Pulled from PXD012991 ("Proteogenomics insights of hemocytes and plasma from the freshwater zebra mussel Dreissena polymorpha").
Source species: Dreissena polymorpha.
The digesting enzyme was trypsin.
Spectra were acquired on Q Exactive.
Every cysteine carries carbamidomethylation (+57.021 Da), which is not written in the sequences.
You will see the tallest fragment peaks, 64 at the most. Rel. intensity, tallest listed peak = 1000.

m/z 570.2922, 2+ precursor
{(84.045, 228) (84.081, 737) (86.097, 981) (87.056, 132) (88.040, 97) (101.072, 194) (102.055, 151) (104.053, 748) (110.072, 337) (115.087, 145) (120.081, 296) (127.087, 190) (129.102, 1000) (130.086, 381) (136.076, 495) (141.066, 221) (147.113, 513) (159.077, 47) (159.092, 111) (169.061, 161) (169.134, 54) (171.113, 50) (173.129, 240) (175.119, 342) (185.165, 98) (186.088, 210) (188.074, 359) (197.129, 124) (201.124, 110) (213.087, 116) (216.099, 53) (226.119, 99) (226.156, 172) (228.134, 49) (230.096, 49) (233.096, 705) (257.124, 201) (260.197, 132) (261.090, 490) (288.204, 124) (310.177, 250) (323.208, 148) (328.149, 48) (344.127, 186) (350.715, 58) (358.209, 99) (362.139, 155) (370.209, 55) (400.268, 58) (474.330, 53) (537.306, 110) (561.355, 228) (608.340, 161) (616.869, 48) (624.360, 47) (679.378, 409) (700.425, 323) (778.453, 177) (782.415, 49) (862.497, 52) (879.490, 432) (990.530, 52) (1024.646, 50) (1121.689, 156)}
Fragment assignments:
84.045,immonium E-H2O
84.081,immonium K-NH3
86.097,immonium L/I
87.056,immonium N
102.055,immonium E
104.053,immonium M
129.102,y1-H2O
130.086,y1-NH3
136.076,immonium Y
147.113,y1
171.113,internal-VA
173.129,internal-TV-CO
186.088,internal-AN
201.124,internal-TV
228.134,internal-NL
233.096,a2
257.124,internal-AAN
261.090,b2
310.177,y2
344.127,b3-H2O
362.139,b3
370.209,internal-AANL
537.306,y4
608.340,y5
679.378,y6
778.453,y7
879.490,y8
990.530,y9-H2O
Rank 1: METVAANLYK, probability 99%
Mass error: +0.5 ppm | Matched intensity: 66% | Cleavages seen: 7 of 9 | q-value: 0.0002 | Neutral mass: 1138.570 Da | Residues the ladder does not order: M1-E2, N7-L8